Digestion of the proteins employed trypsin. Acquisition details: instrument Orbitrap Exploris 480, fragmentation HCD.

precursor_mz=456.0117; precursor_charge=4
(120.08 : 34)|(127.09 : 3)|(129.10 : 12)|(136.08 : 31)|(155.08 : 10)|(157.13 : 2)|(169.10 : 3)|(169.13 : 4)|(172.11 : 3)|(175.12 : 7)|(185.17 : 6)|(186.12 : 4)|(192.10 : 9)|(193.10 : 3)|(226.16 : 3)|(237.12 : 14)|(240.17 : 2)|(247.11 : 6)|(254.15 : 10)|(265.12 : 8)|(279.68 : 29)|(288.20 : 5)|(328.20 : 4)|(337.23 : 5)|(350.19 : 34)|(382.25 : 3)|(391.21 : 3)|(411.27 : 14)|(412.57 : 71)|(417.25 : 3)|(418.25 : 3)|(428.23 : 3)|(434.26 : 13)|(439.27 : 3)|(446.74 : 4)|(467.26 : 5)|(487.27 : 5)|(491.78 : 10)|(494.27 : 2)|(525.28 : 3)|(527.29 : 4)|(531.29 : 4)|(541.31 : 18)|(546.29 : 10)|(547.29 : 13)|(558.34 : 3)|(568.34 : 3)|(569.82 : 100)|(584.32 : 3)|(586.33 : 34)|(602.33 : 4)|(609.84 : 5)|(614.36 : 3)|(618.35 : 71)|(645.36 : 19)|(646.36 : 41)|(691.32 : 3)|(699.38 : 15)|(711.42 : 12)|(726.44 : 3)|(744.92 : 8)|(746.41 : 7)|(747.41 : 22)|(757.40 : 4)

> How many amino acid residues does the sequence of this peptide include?
17 residues in total.

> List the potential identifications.
FGKPGVPGVDRPPTQLR
Reliability: 99%

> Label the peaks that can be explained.
120.08 immonium F
127.09 int PG-CO
155.08 int PG
175.12 y1
186.12 int GK
226.16 int KP
254.15 int PGV
288.20 y2
382.25 int KPGV
412.57 y11+++
428.23 int GVDR
434.26 y7++
487.27 b5
491.78 y8++
525.28 int PGVDR
541.31 y9++
547.29 b11-NH3++
569.82 y10++
609.84 y11-NH3++
614.36 y5
618.35 y11++
711.42 y6
744.92 y14++